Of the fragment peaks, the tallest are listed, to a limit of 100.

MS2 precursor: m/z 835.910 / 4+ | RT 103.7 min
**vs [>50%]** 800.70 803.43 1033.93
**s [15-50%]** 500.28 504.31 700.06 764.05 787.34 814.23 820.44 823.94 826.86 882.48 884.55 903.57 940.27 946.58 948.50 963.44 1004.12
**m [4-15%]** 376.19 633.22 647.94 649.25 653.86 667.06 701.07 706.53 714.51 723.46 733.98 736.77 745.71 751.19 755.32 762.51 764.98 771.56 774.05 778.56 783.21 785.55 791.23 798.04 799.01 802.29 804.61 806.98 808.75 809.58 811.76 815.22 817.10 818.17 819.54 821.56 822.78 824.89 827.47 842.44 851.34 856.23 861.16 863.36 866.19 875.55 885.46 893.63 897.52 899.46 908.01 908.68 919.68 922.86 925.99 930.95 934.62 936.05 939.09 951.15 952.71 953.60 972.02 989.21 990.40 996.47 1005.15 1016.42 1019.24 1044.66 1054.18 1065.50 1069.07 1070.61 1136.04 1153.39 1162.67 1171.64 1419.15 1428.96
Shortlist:
* AYHDLC[+57.0215]DGSANQLQQLQSQLAHQTEQK[+229.1629], 99%
Modifications: carbamidomethylation on C6 and a TMT 6/10/11-plex tag on K27
Calculated mass: 3339.6105 Da
Explained intensity: 25%
Protein: Microtubule-actin cross-linking factor 1, isoforms 1/2/3/4/5 (MACF1, Q9UPN3)
Neutral mass: 3339.611 Da
Residues the ladder does not order: A1-N11, Q12-L13, S18-L20, H22-T24
Peak assignments:
376.19 → y1
500.28 → y6 2+
504.31 → y2
700.06 → y10 2+
723.46 → b13 2+
764.05 → y11 2+
787.34 → b14 2+
820.44 → y12 2+
842.44 → b15-H2O 2+
851.34 → b15 2+
875.55 → y13-H2O 2+ or b7
884.55 → y13 2+
903.57 → b24 3+
908.01 → b16 2+
948.50 → y14 2+
972.02 → b17 2+
1069.07 → y16 2+
1070.61 → y7
1136.04 → b20 2+
1162.67 → b21-H2O 2+
1171.64 → b21 2+

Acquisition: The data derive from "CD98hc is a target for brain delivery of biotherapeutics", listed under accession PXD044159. Organism of origin: Homo sapiens. Protease: trypsin. Instrument: Orbitrap Fusion, CID. Low-resolution MS/MS; allow 0.5 m/z on fragment masses.